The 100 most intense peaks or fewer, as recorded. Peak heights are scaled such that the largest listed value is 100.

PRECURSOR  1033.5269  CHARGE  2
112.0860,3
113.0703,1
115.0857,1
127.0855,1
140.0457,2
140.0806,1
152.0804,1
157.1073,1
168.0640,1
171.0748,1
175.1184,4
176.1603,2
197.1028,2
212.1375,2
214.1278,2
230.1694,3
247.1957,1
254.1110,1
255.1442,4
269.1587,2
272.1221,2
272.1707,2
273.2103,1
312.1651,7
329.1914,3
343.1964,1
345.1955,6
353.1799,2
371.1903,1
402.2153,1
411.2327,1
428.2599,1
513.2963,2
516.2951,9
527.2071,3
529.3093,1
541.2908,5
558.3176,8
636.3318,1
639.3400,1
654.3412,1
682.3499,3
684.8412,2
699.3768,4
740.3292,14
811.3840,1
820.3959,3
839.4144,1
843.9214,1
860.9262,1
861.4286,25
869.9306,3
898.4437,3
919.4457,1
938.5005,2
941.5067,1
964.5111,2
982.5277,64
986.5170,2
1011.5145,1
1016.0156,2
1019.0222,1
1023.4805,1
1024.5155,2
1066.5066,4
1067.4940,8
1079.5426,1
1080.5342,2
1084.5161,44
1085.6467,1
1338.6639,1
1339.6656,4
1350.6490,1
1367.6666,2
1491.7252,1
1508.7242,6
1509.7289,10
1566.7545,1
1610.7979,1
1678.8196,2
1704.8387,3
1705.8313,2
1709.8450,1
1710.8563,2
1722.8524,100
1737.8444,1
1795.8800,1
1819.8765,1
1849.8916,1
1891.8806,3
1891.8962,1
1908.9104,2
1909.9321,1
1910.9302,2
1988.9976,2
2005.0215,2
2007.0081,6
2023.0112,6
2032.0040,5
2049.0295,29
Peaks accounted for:
982.5277  y10
1084.5161  b9
861.4286  y18 2+
1509.7289  y16 isotope
1067.4940  b9-NH3
558.3176  b3
312.1651  y3-NH3
345.1955  b1
1508.7242  y16
541.2908  b3-NH3
175.1184  y1
699.3768  y7
255.1442  y2-NH3
1066.5066  b9-H2O
230.1694  whole tag
329.1914  y3
682.3499  y7-NH3
112.0860  Imm-R-NH3
527.2071  internal P[Oxidation]GPSGD
1024.5155  precursor-H2O 2+
1080.5342  y11-NH3
272.1707  y2
214.1278  internal GR
1367.6666  b12
964.5111  y10-H2O
272.1221  internal P[Oxidation]GT
171.0748  internal P[Oxidation]G
428.2599  y4
254.1110  internal P[Oxidation]GT-H2O
1338.6639  y14
411.2327  y4-NH3
1350.6490  b12-NH3
157.1073  y1-H2O
1737.8444  b16
811.3840  b15-NH3 2+
654.3412  b4-NH3
529.3093  y5
1079.5426  y11-H2O
402.2153  b2
371.1903  internal P[Oxidation]GTV
Peptide: [TMT6plex]-DGRP[Oxidation]GPSGDP[Oxidation]GLP[Oxidation]GTVGPR [0.75]

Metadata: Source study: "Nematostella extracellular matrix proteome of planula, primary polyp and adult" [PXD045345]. This one is from Nematostella vectensis. The digest was prepared with trypsin. Data were collected on Q Exactive.